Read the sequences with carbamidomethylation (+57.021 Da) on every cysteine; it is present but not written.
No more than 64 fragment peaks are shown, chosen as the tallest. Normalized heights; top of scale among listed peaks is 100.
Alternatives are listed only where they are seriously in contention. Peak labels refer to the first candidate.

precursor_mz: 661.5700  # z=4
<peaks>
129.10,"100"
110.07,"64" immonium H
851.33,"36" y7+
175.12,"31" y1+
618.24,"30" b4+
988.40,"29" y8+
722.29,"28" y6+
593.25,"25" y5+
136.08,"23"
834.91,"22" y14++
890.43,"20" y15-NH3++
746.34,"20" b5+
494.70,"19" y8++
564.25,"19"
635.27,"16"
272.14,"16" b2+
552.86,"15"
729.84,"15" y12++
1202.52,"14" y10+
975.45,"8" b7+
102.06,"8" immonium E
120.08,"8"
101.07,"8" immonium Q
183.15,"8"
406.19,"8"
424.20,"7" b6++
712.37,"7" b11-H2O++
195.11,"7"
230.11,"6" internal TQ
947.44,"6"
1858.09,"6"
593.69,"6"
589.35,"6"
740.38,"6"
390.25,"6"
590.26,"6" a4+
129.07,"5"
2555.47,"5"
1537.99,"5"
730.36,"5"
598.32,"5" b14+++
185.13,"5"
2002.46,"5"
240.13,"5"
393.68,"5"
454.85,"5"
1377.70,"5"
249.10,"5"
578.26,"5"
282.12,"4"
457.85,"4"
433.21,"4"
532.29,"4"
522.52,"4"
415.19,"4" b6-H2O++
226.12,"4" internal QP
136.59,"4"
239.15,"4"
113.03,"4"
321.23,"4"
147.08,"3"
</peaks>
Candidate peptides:
1) RDWCKTQPLKQTIHEEGCNSR, probability 99%
Modified residues: only the fixed ones; Calculated monoisotopic mass: 2642.2442 Da; Matched intensity: 56%; Organism: Homo sapiens; Precursor neutral mass: 2642.251 Da

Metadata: This one is from Homo sapiens. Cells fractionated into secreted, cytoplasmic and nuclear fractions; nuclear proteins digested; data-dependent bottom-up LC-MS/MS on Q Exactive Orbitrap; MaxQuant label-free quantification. Recorded for this sample: material: primary fibroblasts; treatment: untreated control; extract: nuclear protein fraction; method: LC-MS/MS Q Exactive, data-dependent, label-free. The protease used was trypsin. Fragment ions were generated by HCD.